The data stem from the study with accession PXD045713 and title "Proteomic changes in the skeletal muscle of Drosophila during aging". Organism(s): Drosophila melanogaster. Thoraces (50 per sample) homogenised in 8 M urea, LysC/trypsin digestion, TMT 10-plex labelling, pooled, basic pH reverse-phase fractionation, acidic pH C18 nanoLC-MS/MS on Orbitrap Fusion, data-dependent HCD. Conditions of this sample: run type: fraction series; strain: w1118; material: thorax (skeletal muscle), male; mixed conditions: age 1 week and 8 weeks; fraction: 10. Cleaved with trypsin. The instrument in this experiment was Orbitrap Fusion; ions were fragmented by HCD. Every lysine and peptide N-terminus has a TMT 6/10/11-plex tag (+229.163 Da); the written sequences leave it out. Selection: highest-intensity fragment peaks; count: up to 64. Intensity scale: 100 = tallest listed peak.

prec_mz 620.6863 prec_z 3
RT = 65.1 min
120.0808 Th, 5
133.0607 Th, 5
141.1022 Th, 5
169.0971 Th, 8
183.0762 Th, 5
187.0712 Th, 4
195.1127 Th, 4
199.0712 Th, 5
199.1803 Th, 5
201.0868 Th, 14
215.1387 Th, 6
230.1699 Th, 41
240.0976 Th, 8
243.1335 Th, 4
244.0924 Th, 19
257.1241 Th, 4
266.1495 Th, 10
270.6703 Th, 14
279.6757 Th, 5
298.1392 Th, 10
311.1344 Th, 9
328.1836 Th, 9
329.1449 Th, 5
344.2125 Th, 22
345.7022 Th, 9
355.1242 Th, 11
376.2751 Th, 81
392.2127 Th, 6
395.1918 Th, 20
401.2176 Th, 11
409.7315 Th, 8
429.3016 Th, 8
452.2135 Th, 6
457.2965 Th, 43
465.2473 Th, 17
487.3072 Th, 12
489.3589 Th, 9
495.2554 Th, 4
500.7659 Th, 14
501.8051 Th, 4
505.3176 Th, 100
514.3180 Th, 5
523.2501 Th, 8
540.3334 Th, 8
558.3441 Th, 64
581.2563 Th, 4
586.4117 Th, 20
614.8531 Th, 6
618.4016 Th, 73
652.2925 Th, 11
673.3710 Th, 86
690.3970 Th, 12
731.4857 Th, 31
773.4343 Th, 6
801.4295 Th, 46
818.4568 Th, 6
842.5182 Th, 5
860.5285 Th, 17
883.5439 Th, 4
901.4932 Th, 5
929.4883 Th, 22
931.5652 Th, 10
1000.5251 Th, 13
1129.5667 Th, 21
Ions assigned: 376.2751 = y1 +K, 505.3176 = y2 +E, 618.4016 = y3 +L, 731.4857 = y4 +L, 860.5285 = y5 +E, 931.5652 = y6 +A, 344.2125 = b1 +N, 457.2965 = b2 +L, 558.3441 = b3 +T, 673.3710 = b4 +D, 801.4295 = b5 +Q, 929.4883 = b6 +Q, 1000.5251 = b7 +A, 1129.5667 = b8 +E, 487.3072 = y2-H2O, 842.5182 = y5-H2O, 540.3334 = b3-H2O, 429.3016 = a2, 773.4343 = a5, 901.4932 = a6, 183.0762 = int. AE-H2O, 201.0868 = int. AE, 215.1387 = int. LT, 243.1335 = int. EL, 244.0924 = int. DQ, 257.1241 = int. QQ, 311.1344 = int. QAE-H2O, 329.1449 = int. QAE, 230.1699 = intact tag
Call: NLTDQQAELLEK (confident, 99%)
Mods: only the fixed ones; Formula: C75[13C]8H140N18[15N]2O27; Theoretical neutral mass: 1859.0406 Da; Precursor error: -1.9 ppm; Share of listed intensity explained: 73%; Bonds covered: 11 of 11; Residues the ladder does not order: none